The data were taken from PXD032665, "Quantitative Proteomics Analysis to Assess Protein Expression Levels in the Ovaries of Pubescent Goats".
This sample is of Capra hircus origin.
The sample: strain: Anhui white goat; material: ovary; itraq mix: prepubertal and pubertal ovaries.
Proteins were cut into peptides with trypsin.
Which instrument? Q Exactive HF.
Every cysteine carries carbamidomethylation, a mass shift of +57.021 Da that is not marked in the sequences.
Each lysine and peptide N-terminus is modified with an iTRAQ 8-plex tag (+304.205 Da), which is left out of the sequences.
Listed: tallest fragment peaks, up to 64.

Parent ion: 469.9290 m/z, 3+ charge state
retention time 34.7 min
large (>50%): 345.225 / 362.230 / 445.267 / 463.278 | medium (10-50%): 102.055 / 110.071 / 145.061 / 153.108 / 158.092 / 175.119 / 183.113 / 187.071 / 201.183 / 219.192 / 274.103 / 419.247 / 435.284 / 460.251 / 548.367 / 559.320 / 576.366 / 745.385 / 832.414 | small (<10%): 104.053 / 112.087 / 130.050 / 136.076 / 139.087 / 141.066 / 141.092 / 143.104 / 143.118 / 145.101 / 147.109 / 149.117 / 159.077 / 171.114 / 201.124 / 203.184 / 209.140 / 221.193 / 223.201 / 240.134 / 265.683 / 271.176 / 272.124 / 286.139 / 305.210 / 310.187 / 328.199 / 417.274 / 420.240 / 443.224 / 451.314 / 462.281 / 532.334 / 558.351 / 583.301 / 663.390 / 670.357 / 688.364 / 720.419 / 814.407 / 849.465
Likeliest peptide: GTISGEVDGLR, 0.99
Modified residues: only the fixed ones | Chemical formula: C52[13C]7H102N17[15N]O21 | Calculated mass: 1406.7672 Da
Marked peaks:
| m/z | ion |
|---|---|
| 345.225 | y3 |
| 463.278 | b2 |
| 445.267 | b2-H2O |
| 362.230 | b1 |
| 175.119 | y1 |
| 460.251 | y4 |
| 832.414 | y8 |
| 559.320 | y5 |
| 102.055 | imm(E) |
| 745.385 | y7 |
| 435.284 | a2 |
| 158.092 | y1-NH3 |
| 145.061 | int. SG |
| 187.071 | int. GE |
| 274.103 | int. SGE |
| 183.113 | int. IS-H2O |
| 576.366 | b3 |
| 548.367 | a3 |
| 688.364 | y6 |
| 443.224 | y4-NH3 |
| 328.199 | y3-NH3 |
| 159.077 | int. GE-CO |
| 720.419 | b5 |
| 305.210 | intact tag |
| 143.118 | int. GL-CO |
| 171.114 | int. GL |
| 272.124 | int. VDG |
| 558.351 | b3-H2O |
| 849.465 | b6 |
| 670.357 | y6-H2O |
| 112.087 | imm(R-NH3) |
| 201.124 | int. IS |
| 814.407 | y8-H2O |
| 271.176 | y2-NH3 |
| 286.139 | int. GEV |